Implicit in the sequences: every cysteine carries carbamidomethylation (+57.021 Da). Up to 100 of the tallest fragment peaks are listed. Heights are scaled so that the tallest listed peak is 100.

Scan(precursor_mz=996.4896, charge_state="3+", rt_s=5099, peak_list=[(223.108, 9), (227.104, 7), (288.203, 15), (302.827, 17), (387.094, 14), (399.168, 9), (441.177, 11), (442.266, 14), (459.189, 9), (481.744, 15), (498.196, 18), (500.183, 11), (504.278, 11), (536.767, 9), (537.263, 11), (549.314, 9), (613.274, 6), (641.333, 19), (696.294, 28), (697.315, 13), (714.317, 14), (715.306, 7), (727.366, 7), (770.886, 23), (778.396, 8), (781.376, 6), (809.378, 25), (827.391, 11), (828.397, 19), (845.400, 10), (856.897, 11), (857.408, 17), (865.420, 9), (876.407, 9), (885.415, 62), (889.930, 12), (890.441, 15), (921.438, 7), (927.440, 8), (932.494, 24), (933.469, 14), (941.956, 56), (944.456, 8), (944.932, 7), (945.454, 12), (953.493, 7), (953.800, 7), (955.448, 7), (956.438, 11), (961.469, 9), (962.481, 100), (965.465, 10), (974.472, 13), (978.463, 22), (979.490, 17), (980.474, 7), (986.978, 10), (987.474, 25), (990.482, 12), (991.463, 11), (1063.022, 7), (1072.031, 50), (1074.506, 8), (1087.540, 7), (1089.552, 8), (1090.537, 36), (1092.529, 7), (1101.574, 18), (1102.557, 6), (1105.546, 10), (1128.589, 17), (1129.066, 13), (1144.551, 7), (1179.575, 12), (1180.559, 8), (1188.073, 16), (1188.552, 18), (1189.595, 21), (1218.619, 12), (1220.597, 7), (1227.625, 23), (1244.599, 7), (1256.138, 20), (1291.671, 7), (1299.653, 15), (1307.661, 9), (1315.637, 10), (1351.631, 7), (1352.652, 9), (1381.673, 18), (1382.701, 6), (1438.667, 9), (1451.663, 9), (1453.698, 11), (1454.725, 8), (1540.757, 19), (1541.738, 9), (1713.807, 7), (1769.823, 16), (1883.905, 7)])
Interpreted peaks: 288.20 -> y2 +IR, 504.28 -> y4 +SE, 641.33 -> y5 +H, 778.40 -> y6 +H, 865.42 -> y7 +S, 962.48 -> y8 +P, 481.74 -> y8++, 1090.54 -> y9 +Q, 1189.60 -> y10 +V, 1352.65 -> y11 +Y, 1453.70 -> y12 +T, 727.37 -> y12++, 1540.76 -> y13 +S, 770.89 -> y13++, 828.40 -> y14++ +N[+0.9840], 856.90 -> y15++ +G, 1769.82 -> y16 +G, 885.42 -> y16++, 941.96 -> y17++ +L, 1072.03 -> y19++ +FL, 1128.59 -> y20++ +L, 1227.63 -> y22++ +PT, 1256.14 -> y23++ +G, 1299.65 -> y24++ +S, 227.10 -> b2 +EP, 845.40 -> b8, 1105.55 -> b10 +FL, 1218.62 -> b11 +L, 944.46 -> y8-H2O, 945.45 -> y8-NH3, 536.77 -> y9-H2O++, 537.26 -> y9-NH3++, 876.41 -> y16-H2O++, 1063.02 -> y19-H2O++, 459.19 -> b4-H2O, 613.27 -> b6-H2O, 714.32 -> b7-H2O, 827.39 -> b8-H2O, 974.47 -> b9-H2O, 1087.54 -> b10-H2O, 990.48 -> precursor-H2O+++
Likeliest peptide: EPYSGPTLFLLGGN[+0.9840]STYVQPSHHSEIR
Confidence in the match: 98%
Formula: C134H199N35O43; Monoisotopic mass: 2986.4461 Da; Precursor mass error: +0.3 ppm; Explained intensity: 53%; Bonds covered: 21 of 26; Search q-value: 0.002; Protein's organism: Mus musculus; Neutral mass: 2986.447 Da; Residues whose order the peaks leave open: E1-P2, P6-T7, F9-L10, S24-E25, I26-R27

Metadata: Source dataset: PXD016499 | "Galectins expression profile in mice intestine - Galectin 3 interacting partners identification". The sample comes from Mus musculus. Conditions of this sample: strain: C57BL/6; material: jejunum enterocytes. Digested with trypsin. Spectra were acquired by HCD fragmentation.